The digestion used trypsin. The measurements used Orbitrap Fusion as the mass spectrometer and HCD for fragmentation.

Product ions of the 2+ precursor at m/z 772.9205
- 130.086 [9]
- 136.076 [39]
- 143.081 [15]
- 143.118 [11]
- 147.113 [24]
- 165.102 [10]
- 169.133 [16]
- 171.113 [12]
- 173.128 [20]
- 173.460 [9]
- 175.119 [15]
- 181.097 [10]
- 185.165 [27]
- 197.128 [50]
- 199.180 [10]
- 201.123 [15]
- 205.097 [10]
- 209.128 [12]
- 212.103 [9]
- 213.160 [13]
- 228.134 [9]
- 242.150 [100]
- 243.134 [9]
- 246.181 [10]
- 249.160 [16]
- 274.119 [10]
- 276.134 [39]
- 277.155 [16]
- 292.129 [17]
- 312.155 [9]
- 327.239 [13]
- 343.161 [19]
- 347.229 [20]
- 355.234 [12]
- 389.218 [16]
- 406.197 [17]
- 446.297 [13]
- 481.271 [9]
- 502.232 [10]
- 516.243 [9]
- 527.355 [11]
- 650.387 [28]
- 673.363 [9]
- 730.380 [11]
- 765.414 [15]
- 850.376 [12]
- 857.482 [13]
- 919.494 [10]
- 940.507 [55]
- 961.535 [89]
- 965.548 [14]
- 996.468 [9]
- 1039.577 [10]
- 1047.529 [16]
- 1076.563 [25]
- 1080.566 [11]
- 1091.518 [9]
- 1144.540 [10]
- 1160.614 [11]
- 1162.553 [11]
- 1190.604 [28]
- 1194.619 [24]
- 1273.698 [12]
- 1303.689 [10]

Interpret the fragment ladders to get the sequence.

Converting the precursor at m/z 772.9205 (2+) to neutral mass gives 1543.826 Da.

y series, read from the C-terminus, starting from water plus a proton (19.018):
y1 147.113: +128.095 = K
y2 246.181: +99.068 = V
y3 347.229: +101.048 = T
y4 446.297: +99.068 = V
y6 650.387: +204.090 = tentatively F + G, order unknown
y7 765.414: +115.027 = D
y9 961.535: +196.121 = tentatively P + V, order unknown
y10 1076.563: +115.028 = D
y11 1190.604: +114.041 = N
y12 1303.689: +113.085 = L/I
Interval from the last y ion to the full peptide (MH+): 241.14 = tentatively L/I + Q, order unknown

From the N-terminus, the b series, with one proton (1.007) as its origin:
b2 143.081: +142.074 = tentatively A + A
b3 242.150: +99.069 = V
b4 355.234: +113.084 = L/I

That gives <gap 142.074>VLND<gap 196.121>D<gap 204.090>VTVK; these steps do not settle the rest. Leu and Ile weigh the same, so both are written L.

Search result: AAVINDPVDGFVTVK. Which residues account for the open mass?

AA weighs 142.074, for the gap of 142.074.
PV weighs 196.121, for the gap of 196.121.
GF weighs 204.090, for the gap of 204.090.
Total: 1543.825 Da calculated, 1543.826 Da from the precursor.

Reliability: confident
Fragment assignments: y1-NH3+ at 130.086, b2+ at 143.081, y1+ at 147.113, b3+ at 242.150, y2+ at 246.181, internal DPV at 312.155, a4+ at 327.239, internal IND at 343.161, y3+ at 347.229, b4+ at 355.234, y4+ at 446.297, y9++ at 481.271, internal PVDGF at 516.243, y6+ at 650.387, y7+ at 765.414, y9+ at 961.535, y10+ at 1076.563, y11+ at 1190.604, y12+ at 1303.689